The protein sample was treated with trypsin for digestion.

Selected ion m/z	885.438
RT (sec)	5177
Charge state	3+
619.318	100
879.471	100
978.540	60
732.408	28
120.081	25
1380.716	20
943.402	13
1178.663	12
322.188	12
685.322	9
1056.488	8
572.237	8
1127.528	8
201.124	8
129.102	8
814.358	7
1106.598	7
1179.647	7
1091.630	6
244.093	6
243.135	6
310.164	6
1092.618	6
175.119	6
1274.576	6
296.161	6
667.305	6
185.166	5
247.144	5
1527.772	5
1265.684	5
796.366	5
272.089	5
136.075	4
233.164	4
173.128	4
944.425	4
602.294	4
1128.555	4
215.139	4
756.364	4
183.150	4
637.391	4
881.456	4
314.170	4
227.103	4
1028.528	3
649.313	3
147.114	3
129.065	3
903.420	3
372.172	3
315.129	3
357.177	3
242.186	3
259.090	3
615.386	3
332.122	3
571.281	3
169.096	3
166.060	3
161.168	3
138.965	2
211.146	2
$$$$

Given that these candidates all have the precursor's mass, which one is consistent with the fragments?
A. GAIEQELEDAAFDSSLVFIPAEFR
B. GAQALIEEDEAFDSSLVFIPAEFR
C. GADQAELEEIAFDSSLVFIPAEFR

Option: C; peptide: GADQAELEEIAFDSSLVFIPAEFR.

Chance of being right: 99%
Matched peaks:
- 120.081: Imm-F
- 129.065: b(2)
- 169.096: int PA
- 173.128: int SL-CO
- 175.119: y(1)
- 183.150: int IP-CO
- 201.124: int SL
- 211.146: int IP
- 215.139: int EL-CO
- 243.135: int EL
- 244.093: b(3)
- 247.144: int VF
- 296.161: int AEL-H2O
- 310.164: y(5)²⁺
- 314.170: int AEL
- 315.129: int ADQ
- 322.188: y(2)
- 572.237: b(6)
- 602.294: y(5)-NH3
- 619.318: y(5)
- 667.305: b(7)-H2O
- 685.322: b(7)
- 732.408: y(6)
- 814.358: b(8)
- 879.471: y(7)
- 943.402: b(9)
- 978.540: y(8)
- 1056.488: b(10)
- 1091.630: y(9)
- 1127.528: b(11)
- 1178.663: y(10)
- 1265.684: y(11)
- 1274.576: b(12)
- 1380.716: y(12)
- 1527.772: y(13)